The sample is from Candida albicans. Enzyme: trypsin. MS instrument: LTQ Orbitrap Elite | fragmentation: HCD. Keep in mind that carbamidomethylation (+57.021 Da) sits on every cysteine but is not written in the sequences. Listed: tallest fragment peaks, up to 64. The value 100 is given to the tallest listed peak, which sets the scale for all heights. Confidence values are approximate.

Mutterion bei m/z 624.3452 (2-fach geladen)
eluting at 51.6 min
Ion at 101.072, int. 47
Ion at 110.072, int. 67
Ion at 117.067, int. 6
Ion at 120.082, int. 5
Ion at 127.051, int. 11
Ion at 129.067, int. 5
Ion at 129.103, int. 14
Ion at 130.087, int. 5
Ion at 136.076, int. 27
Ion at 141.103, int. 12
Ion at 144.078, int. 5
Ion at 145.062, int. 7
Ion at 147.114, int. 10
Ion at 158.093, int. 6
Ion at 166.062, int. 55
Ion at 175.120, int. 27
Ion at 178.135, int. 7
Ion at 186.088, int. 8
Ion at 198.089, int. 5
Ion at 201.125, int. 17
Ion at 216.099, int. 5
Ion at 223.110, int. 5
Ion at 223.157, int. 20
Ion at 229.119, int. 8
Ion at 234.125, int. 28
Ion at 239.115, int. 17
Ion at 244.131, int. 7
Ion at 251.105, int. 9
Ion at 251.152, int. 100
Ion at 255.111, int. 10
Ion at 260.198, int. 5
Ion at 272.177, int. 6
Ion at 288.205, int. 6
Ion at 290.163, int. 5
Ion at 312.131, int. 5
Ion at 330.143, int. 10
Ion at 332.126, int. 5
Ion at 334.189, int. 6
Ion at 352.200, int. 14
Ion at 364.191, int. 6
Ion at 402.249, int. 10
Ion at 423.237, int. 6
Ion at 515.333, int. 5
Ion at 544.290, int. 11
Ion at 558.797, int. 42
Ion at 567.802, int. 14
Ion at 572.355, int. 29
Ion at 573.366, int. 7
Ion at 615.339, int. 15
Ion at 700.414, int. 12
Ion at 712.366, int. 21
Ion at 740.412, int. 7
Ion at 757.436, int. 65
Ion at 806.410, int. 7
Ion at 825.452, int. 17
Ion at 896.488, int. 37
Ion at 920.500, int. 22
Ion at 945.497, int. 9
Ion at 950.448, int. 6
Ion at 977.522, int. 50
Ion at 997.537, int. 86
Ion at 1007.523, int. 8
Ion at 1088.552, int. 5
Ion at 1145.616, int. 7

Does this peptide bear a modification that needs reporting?
No modification to report.

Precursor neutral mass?
The value is 1246.676 Da, the product of (m/z − 1.00728) and 2.

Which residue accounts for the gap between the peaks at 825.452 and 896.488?
The gap is 71.036, which matches alanine (A), residue mass 71.037.

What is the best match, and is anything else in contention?
IHTAISSLSYR
Reliability: almost certain, 99%

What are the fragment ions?
175.120 = y1 +R | 712.366 = y6 | 825.452 = y7 +I | 896.488 = y8 +A | 997.537 = y9 +T | 567.802 = y10^2 +H | 251.152 = b2 +IH | 352.200 = b3 +T | 423.237 = b4 +A | 158.093 = y1-NH3 | 558.797 = y10-H2O^2 | 334.189 = b3-H2O | 223.157 = a2 | 615.339 = parent-H2O^2 | 201.125 = internal IS | 223.110 = internal SY-CO | 239.115 = internal HT | 251.105 = internal SY | 364.191 = internal LSY | 110.072 = imm(H) | 136.076 = imm(Y)

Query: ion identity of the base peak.
m/z 251.152 represents b2, namely the first 2 residues (IH), charge 1+.

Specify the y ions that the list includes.
y1, y6, y7, y8, y9 and y10.

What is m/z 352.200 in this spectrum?
The peak at m/z 352.200 is b3: the first 3 residues (IHT), charge 1+.